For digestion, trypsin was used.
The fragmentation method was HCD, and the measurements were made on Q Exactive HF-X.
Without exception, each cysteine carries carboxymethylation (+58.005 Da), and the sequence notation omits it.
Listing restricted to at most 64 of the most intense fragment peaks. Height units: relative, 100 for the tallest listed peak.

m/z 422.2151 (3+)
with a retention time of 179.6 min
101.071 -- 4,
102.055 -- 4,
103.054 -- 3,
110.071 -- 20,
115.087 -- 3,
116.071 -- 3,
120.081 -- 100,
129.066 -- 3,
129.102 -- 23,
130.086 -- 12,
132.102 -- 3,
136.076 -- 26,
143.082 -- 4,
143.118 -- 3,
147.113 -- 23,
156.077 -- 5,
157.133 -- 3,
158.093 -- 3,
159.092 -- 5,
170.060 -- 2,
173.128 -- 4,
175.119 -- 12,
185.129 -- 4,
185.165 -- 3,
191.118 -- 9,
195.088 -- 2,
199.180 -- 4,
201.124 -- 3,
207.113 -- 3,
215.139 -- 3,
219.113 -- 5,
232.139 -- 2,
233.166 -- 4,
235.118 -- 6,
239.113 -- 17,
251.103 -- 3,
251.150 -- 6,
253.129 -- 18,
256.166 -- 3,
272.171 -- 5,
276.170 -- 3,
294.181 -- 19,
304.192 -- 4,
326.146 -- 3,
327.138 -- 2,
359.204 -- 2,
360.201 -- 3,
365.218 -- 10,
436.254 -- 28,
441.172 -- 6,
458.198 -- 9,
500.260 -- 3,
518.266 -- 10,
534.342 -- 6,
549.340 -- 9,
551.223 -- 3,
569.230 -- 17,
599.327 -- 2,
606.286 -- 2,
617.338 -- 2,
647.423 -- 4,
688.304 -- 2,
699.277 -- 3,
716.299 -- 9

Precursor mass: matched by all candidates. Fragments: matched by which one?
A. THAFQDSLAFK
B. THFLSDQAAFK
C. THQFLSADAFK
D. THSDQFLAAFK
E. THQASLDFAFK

Answer: D

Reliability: near certain, 99%
Peak annotations: y1 +K = 147.113 | y2 +F = 294.181 | y3 +A = 365.218 | y4 +A = 436.254 | y5 +L = 549.340 | b2 +TH = 239.113 | b3 +S = 326.146 | b4 +D = 441.172 | b5 +Q = 569.230 | b6 +F = 716.299 | y1-18 = 129.102 | y1-17 = 130.086 | y2-18 = 276.170 | b5-18 = 551.223 | b6-17 = 699.277 | a6 = 688.304 | internal AA-28 = 115.087 | internal AA = 143.082 | internal LA-28 = 157.133 | internal LA = 185.129 | internal AF-28 = 191.118 | internal AF = 219.113 | internal LAA = 256.166 | immonium Q = 101.071 | immonium H = 110.071 | immonium F = 120.081